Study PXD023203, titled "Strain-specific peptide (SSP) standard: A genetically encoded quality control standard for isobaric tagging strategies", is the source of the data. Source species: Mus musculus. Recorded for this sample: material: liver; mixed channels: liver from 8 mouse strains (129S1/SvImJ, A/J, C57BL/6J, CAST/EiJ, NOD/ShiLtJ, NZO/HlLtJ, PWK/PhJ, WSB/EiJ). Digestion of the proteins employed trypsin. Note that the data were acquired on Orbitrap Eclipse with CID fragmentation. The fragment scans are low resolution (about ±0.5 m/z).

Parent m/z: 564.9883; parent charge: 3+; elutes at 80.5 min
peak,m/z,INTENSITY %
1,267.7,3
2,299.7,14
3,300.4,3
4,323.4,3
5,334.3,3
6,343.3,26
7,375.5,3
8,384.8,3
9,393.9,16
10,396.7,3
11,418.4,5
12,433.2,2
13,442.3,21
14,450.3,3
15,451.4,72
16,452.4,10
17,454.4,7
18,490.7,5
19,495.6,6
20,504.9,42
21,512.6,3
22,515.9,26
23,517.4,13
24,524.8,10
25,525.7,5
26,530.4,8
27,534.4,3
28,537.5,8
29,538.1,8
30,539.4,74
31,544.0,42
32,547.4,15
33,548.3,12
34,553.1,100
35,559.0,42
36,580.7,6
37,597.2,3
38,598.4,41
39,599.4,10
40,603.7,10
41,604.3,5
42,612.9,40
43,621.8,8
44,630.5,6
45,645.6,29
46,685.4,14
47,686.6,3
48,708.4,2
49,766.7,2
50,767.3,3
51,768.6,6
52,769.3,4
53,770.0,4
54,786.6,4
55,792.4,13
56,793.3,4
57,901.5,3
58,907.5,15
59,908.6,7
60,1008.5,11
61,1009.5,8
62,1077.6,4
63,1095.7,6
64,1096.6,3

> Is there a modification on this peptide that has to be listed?
Yes. The peptide carries the following: a TMTpro tag on the N-terminus, oxidation on M8 and a TMTpro tag on K9.

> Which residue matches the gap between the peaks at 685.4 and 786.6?
With a residue mass of 101.0, threonine (T) matches the gap of 101.2.

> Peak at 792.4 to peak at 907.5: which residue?
Observed difference: 115.1. Matching residue: aspartate (D). Residue mass: 115.0.

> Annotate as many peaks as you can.
y1 +K(tmtpro) = 451.4; y2 +M(ox) = 598.4; y2(2+) = 299.7; y3 +S = 685.4; y3(2+) = 343.3; y4 +T = 786.6; y4(2+) = 393.9; y5 +D = 901.5; y6(2+) +F = 524.8; b1 +(tmtpro)-L = 418.4; b2 +V = 517.4; b4 +QF = 792.4; b5 +D = 907.5; b5(2+) = 454.4; b6 +T = 1008.5; b6(2+) = 504.9; b7 +S = 1095.7; b8(2+) +M(ox) = 621.8; y5-18(2+) = 442.3; y6-18(2+) = 515.9; b7-18 = 1077.6; b7-18(2+) = 539.4; b8-18(2+) = 612.9; prec-18(3+) = 559.0; y1 iso1 = 452.4; y2 iso1 = 599.4; y3 iso1 = 686.6; b4 iso1 = 793.3; b5 iso1 = 908.6; b6 iso1 = 1009.5; b7 iso1 = 1096.6

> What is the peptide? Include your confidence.
(tmtpro)-LVQFDTSM(ox)K(tmtpro)
How sure: 0.99

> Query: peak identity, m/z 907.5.
m/z 907.5 is assigned as b5, that is, the first 5 residues (LVQFD), charge 1+.

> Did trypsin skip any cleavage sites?
No, none.

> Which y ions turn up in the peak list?
y1, y2, y3, y4, y5 and y6.

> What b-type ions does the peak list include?
b1, b2, b4, b5, b6, b7 and b8.